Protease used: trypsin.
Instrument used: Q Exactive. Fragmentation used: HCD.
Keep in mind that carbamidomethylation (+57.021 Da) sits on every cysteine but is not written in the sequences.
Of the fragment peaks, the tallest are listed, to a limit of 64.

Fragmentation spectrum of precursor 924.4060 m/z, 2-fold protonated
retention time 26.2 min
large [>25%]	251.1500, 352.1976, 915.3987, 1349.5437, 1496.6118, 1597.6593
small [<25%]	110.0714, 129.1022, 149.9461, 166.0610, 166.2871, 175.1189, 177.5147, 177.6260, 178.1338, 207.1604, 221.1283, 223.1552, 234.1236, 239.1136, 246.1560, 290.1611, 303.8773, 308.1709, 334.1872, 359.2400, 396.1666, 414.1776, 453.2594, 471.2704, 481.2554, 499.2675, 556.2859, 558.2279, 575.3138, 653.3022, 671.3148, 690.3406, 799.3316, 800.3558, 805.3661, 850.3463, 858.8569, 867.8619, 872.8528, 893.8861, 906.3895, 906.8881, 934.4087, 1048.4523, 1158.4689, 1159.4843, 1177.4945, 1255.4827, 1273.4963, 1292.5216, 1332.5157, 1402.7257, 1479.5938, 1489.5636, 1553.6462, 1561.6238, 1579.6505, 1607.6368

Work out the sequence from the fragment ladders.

With a charge of 2+, the precursor at m/z 924.4060 amounts to 1846.797 Da as a neutral molecule.

y series, reading in from the C-terminus, initial value water plus a proton (19.018):
y1 175.1189: +156.1011 = R
y2 246.1560: +71.0371 = A
y3 359.2400: +113.0840 = L/I
y5 575.3138: +216.0738 = a mass that would fit D + T, or E + S
y6 690.3406: +115.0268 = D
y7 805.3661: +115.0255 = D
y8 934.4087: +129.0426 = E
y9 1048.4523: +114.0436 = N
y10 1177.4945: +129.0422 = E
y11 1292.5216: +115.0271 = D
y12 1349.5437: +57.0221 = G
y13 1496.6118: +147.0681 = F
y14 1597.6593: +101.0475 = T
Interval from the last y ion to the full peptide (MH+): 250.15 = a mass that would fit H + L/I

Reading from the N-terminal end, the b series starts at a proton (1.007):
b2 251.1500: +250.1427 = a mass that would fit H + L/I
b3 352.1976: +101.0476 = T
b4 499.2675: +147.0699 = F
b5 556.2859: +57.0184 = G
b6 671.3148: +115.0289 = D
b7 800.3558: +129.0410 = E
b? 1158.4689: +358.1131 = an unread stretch
b? 1273.4963: +115.0274 = D
b? 1489.5636: +216.0673 = a mass that would fit D + T, or E + S
Taking water and the last b ion from MH+ leaves 340.23 = an unread stretch

The steps fix {250.1427}TFGDENEDD{216.0673}LAR, where a mass stands for residues that they leave open. Mass does not tell L from I, so L stands for either.

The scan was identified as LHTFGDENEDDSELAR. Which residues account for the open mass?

250.1427 Da is LH, whose residues add up to 250.143.
216.0673 Da is SE, whose residues add up to 216.075.
The whole peptide comes to 1846.797 Da, against 1846.797 measured.

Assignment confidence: very high
Fragment ions: 110.07 = imm(H); 175.12 = y1; 223.16 = a2; 239.11 = internal HT; 246.16 = y2; 251.15 = b2; 334.19 = b3-H2O; 352.20 = b3; 359.24 = y3; 471.27 = a4; 481.26 = b4-H2O; 499.27 = b4; 556.29 = b5; 575.31 = y5; 653.30 = b6-H2O; 671.31 = b6; 690.34 = y6; 799.33 = y14²⁺; 800.36 = b7; 805.37 = y7; 858.86 = y15-H2O²⁺; 867.86 = y15²⁺; 915.40 = precursor-H2O²⁺; 934.41 = y8; 1048.45 = y9; 1158.47 = b10; 1159.48 = y10-H2O; 1177.49 = y10; 1255.48 = b11-H2O; 1273.50 = b11; 1292.52 = y11; 1332.52 = y12-NH3; 1349.54 = y12; 1479.59 = y13-NH3; 1489.56 = b13; 1496.61 = y13; 1579.65 = y14-H2O; 1597.66 = y14